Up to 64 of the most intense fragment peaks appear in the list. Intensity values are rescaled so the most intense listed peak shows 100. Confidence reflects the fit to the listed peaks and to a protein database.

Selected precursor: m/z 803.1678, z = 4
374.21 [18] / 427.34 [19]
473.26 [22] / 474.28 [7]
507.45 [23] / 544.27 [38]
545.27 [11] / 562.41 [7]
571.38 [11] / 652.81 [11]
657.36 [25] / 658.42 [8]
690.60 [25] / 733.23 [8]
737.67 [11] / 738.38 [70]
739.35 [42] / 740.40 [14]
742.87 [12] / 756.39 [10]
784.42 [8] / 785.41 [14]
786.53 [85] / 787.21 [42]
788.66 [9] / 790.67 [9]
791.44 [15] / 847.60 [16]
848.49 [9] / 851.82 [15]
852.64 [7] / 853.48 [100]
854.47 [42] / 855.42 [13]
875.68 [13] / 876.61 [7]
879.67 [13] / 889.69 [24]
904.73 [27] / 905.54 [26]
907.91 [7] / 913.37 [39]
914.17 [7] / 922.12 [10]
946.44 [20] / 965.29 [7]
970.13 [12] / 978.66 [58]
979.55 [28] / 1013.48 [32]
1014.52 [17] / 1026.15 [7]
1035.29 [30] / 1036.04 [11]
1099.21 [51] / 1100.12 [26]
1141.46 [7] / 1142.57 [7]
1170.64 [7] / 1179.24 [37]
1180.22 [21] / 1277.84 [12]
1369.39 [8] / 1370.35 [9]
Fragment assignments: 374.21 y3+ +AQR | 473.26 y4+ +V | 544.27 y5+ +A | 657.36 y6+ +L | 756.39 y7+ +V | 853.48 y8+ +P | 427.34 y8++ | 1013.48 y9+ +C(+57.02) | 507.45 y9++ | 1141.46 y10+ +Q | 571.38 y10++ | 847.60 b16++ | 978.66 b18++ +DF | 1035.29 b19++ +L | 1099.21 b20++ +Q | 1179.24 b21++ +C(+57.02) | 1369.39 b25++ | 738.38 y7-H2O+ | 1026.15 b19-H2O++ | 474.28 y4+ 13C | 545.27 y5+ 13C | 658.42 y6+ 13C | 739.35 y7-H2O+ 13C | 854.47 y8+ 13C | 1014.52 y9+ 13C
ID: LPSDLAIATFGDHELLDFLQC(+57.02)PVLAVAQR - 90%
Modifications: carbamidomethylation on C21 | Theoretical neutral mass: 3208.6591 Da | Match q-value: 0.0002 | Precursor neutral mass: 3208.642 Da

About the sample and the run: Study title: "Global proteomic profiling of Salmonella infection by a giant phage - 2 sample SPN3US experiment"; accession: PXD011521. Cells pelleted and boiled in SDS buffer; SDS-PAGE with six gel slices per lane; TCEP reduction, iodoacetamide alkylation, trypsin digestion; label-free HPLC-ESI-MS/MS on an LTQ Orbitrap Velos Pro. Digestion protease: trypsin. Instrument: LTQ Orbitrap Velos. Expect fragment mass errors of up to 0.5 m/z.